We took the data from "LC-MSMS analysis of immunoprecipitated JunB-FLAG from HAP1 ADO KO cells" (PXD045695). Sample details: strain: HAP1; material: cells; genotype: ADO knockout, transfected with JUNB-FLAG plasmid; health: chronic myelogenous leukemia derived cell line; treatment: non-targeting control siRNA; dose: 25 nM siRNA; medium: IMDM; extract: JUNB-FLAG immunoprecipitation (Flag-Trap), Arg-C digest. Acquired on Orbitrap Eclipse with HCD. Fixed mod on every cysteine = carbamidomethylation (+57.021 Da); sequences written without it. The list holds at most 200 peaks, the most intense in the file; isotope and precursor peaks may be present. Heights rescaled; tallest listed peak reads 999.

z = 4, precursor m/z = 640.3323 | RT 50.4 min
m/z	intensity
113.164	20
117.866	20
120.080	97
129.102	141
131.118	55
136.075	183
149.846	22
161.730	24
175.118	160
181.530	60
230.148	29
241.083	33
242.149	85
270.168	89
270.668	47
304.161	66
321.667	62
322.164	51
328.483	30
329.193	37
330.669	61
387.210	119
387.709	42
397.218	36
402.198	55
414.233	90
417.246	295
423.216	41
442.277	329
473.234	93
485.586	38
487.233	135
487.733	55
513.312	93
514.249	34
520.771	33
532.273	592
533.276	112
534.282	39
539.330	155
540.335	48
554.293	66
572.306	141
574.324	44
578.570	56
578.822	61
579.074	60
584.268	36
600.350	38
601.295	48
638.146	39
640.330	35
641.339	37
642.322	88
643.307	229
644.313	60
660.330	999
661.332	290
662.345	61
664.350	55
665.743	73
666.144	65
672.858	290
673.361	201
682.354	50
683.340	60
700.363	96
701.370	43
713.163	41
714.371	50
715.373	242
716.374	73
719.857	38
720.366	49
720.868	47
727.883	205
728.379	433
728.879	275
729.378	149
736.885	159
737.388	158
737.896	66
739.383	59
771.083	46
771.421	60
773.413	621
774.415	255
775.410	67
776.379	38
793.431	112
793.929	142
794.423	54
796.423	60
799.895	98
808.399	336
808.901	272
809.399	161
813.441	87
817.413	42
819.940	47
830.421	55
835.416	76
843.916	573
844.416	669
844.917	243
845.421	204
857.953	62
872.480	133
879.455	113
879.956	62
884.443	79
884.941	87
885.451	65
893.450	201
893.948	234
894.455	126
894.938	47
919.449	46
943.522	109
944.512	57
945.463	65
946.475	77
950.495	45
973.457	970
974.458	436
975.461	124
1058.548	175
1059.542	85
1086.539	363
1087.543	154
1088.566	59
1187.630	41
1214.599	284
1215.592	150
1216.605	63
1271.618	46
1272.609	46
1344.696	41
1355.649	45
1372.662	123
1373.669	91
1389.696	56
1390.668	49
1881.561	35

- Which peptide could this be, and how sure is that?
  TARIASDEEIQGTKDAVIQDLER
Chance of being right: 99%

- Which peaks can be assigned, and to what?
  {"660.330": "y5", "973.457": "b9", "844.416": "b8", "773.413": "y6", "532.273": "y4", "843.916": "b16^2", "974.458": "b9 isotope", "728.379": "y13-NH3^2", "1086.539": "b10", "808.399": "b15^2", "442.277": "b4", "417.246": "y3", "661.332": "y5 isotope", "672.858": "y12^2", "1214.599": "b11", "728.879": "y13-NH3^2 isotope", "808.901": "b15^2 isotope", "774.415": "y6 isotope", "715.373": "b7", "893.948": "b17^2 isotope", "643.307": "y5-NH3", "727.883": "y13-H2O^2", "845.421": "b8 isotope", "893.450": "b17^2", "673.361": "y12^2 isotope", "1058.548": "y9", "809.399": "b15^2 2nd isotope", "175.118": "y1", "736.885": "y13^2", "737.388": "y13^2 isotope", "1087.543": "b10 isotope", "1215.592": "b11 isotope", "729.378": "y13-NH3^2 2nd isotope", "793.929": "y14^2 isotope", "572.306": "y15^3", "487.233": "b9^2", "872.480": "y7", "894.455": "b17^2 2nd isotope", "975.461": "b9 2nd isotope", "1372.662": "b13", "387.210": "y6^2", "533.276": "y4 isotope", "793.431": "y14^2", "943.522": "y8", "799.895": "b15-NH3^2", "513.312": "b5", "1373.669": "b13 isotope", "414.233": "KDAV internal", "642.322": "y5-H2O", "884.941": "b17-H2O^2 isotope", "242.149": "IQ internal", "884.443": "b17-H2O^2", "946.475": "a9 isotope", "716.374": "b7 isotope", "304.161": "y2", "737.896": "y13^2 2nd isotope", "945.463": "a9", "1216.605": "b11 2nd isotope", "321.667": "y5-H2O^2", "857.953": "y15^2", "330.669": "y5^2", "644.313": "y5-NH3 isotope", "402.198": "GTKD internal", "664.350": "y12-NH3^2", "487.733": "b9^2 isotope", "794.423": "y14^2 2nd isotope", "1271.618": "b12", "1355.649": "b13-NH3", "387.709": "y6^2 isotope", "1344.696": "y12", "534.282": "y4 2nd isotope", "600.350": "b6", "329.193": "b3", "640.330": "p^4", "520.771": "y9-H2O^2", "230.148": "TK internal"}

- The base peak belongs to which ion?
  m/z 660.330 represents y5, namely the last 5 residues (QDLER), charge 1+.

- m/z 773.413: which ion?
  m/z: 773.413 | Ion: y6 | Description: the last 6 residues (IQDLER), charge 1+

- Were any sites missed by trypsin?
  2 (after R3 and K14).